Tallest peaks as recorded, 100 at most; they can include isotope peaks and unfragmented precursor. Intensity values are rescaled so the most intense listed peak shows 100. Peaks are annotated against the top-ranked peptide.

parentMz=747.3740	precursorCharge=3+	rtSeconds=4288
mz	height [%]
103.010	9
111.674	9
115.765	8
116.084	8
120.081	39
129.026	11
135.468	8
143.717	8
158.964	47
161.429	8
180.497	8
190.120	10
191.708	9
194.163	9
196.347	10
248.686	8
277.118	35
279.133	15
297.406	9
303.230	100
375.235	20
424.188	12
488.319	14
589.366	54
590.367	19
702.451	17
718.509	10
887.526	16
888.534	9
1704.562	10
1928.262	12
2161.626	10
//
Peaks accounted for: y3 +SIR = 375.235 | y4 +L = 488.319 | y5 +T = 589.366 | y6 +L = 702.451 | y8 +GQ = 887.526 | b2 +EF = 277.118 | b3 +F = 424.188 | Imm-F = 120.081 | y5 isotope = 590.367 | y8 isotope = 888.534
Possible sequences:
- EFFILTDENEDGQLTLSIR (90%)
Calculated mass: 2239.1008 Da
Mass error: -0.3 ppm
Share of listed intensity explained: 41%
Backbone bonds with an ion: 7 of 18
Protein's organism: Synechocystis sp.
Precursor neutral mass: 2239.100 Da
Residues the ladder does not order: E1-F2, I4-D11, G12-Q13, S17-R19

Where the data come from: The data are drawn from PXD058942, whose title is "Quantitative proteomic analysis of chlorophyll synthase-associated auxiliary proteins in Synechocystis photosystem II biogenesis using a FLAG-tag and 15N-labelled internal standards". The analysed material came from Synechocystis sp. PCC 6803. Sample details: strain: FLAG-ChlG/ΔchlG/ΔhliC; genotype: FLAG-tagged ChlG, chlG deletion, hliC knockout; material: thylakoid membranes; treatment: high light (300 µmol photons m-2 s-1); time: 2 h high light; medium: BG11; extract: anti-FLAG pulldown of FLAG-ChlG complexes. Peptides were produced with trypsin as the protease. The mass spectrometer was Q Exactive HF.